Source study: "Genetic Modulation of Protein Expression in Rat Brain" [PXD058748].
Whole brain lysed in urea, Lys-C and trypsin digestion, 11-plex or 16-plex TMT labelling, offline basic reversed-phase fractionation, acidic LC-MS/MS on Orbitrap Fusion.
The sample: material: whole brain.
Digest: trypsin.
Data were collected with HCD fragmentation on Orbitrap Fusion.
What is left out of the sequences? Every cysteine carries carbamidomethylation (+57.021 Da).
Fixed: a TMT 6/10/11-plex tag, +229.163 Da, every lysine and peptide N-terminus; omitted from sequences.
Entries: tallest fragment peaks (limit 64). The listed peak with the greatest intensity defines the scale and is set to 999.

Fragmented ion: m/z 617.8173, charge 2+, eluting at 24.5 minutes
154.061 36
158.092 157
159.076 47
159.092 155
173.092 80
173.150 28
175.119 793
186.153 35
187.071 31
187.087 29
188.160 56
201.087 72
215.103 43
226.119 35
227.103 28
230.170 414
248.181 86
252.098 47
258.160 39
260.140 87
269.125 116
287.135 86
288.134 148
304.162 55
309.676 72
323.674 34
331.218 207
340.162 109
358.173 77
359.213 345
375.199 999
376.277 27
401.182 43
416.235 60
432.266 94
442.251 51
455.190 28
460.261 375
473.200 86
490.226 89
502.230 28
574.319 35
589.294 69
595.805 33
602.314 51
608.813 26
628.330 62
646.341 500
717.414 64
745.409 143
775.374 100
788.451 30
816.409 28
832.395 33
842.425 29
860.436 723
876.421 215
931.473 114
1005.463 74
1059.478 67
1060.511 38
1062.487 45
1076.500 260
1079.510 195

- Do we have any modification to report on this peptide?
  Negative.

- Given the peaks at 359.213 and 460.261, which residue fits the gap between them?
  The separation is 101.048, consistent with threonine (T) at residue mass 101.048.

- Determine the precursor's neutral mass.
  The calculation (m/z − 1.00728) × 2 returns 1233.620 Da.

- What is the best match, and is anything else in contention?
  ETWVDAER
Confidence: 0.99

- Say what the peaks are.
  175.119 is y1 +R; 304.162 is y2 +E; 375.199 is y3 +A; 490.226 is y4 +D; 589.294 is y5 +V; 775.374 is y6 +W; 876.421 is y7 +T; 359.213 is b1 +E; 460.261 is b2 +T; 646.341 is b3 +W; 745.409 is b4 +V; 860.436 is b5 +D; 931.473 is b6 +A; 1060.511 is b7 +E; 158.092 is y1-NH3; 287.135 is y2-NH3; 358.173 is y3-NH3; 473.200 is y4-NH3; 442.251 is b2-H2O; 628.330 is b3-H2O; 842.425 is b5-H2O; 331.218 is a1; 432.266 is a2; 717.414 is a4; 608.813 is p-H2O++; 159.076 is int. DA-CO; 173.092 is int. AE-CO; 187.071 is int. DA; 201.087 is int. AE; 215.103 is int. VD; 260.140 is int. TW-CO; 288.134 is int. TW; 401.182 is int. WVD; 502.230 is int. TWVD; 159.092 is W immonium; 230.170 is whole tag